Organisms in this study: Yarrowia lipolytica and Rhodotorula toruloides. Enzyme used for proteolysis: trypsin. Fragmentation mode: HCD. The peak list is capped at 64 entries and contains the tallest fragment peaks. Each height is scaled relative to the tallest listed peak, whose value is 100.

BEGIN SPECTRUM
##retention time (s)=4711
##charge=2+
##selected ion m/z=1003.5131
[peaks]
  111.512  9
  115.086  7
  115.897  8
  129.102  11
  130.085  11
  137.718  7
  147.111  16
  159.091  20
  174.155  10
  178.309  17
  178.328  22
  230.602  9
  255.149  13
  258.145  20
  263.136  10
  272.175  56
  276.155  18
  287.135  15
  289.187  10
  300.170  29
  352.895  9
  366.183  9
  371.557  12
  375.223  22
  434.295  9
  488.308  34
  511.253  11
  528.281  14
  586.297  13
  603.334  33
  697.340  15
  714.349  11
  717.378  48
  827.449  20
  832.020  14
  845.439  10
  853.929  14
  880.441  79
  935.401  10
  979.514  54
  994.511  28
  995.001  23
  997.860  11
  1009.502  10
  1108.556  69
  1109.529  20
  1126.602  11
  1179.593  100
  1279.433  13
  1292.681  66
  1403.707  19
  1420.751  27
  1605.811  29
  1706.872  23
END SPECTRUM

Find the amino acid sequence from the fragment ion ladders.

Taking the precursor at m/z 1003.5131 with its charge of 2+, we get a neutral mass of 2005.012 Da.

y series, read from the C-terminus, beginning at water plus a proton (19.018):
y1 147.111: +128.093 = K
y2 276.155: +129.044 = E
y3 375.223: +99.068 = V
y4 488.308: +113.085 = L/I
y5 603.334: +115.026 = perhaps D
y6 717.378: +114.044 = N
y7 880.441: +163.063 = Y
y8 979.514: +99.073 = V
y9 1108.556: +129.042 = E
y10 1179.593: +71.037 = A
y11 1292.681: +113.088 = L/I
y12 1420.751: +128.070 = Q
y ion 1706.872: +286.121 = a stretch that the mass alone does not identify
Interval from the last y ion to the full peptide (MH+): 299.15 = maybe L/I + W; order not shown

Reading from the N-terminal end, the b series starts at a proton (1.007):
b2 300.170: +299.163 = maybe L/I + W; order not shown
b ion 586.297: +286.127 = a stretch that the mass alone does not identify
b ion 714.349: +128.052 = Q
b ion 827.449: +113.100 = L/I
b ion 1126.602: +299.153 = maybe L/I + W; order not shown
b ion 1403.707: +277.105 = maybe N + Y; order not shown

Together the steps give [299.163 Da][286.127 Da]QLAEVYN[115.026 Da]LVEK, with each open stretch written as its mass. Leu and Ile weigh the same, so both are written L.

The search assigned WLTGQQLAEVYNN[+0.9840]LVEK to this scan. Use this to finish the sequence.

Gap 299.163 -> WL (299.163)
Gap 286.127 -> TGQ (286.128)
Gap 115.026 -> N[+0.9840] (115.027)
Calculated mass 2005.016 Da; observed 2005.012 Da.

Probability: 0.85
Other candidates: WLTGQQLAEVYN[+0.9840]NLVEK (prob. 0.15)
Assignments (best match):
  147.111 y1
  276.155 y2
  375.223 y3
  488.308 y4
  603.334 y5
  717.378 y6
  880.441 y7
  979.514 y8
  1108.556 y9
  1179.593 y10
  1292.681 y11
  1420.751 y12
  1605.811 y14
  1706.872 y15
  853.929 y15 2+
  300.170 b2
  586.297 b5
  714.349 b6
  827.449 b7
  1126.602 b10
  1403.707 b12
  129.102 y1-H2O
  130.085 y1-NH3
  258.145 y2-H2O
  697.340 b6-NH3
  1009.502 b9-H2O
  272.175 a2
  994.511 precursor-H2O 2+
  995.001 precursor-NH3 2+
  287.135 int(TGQ)
  159.091 immonium W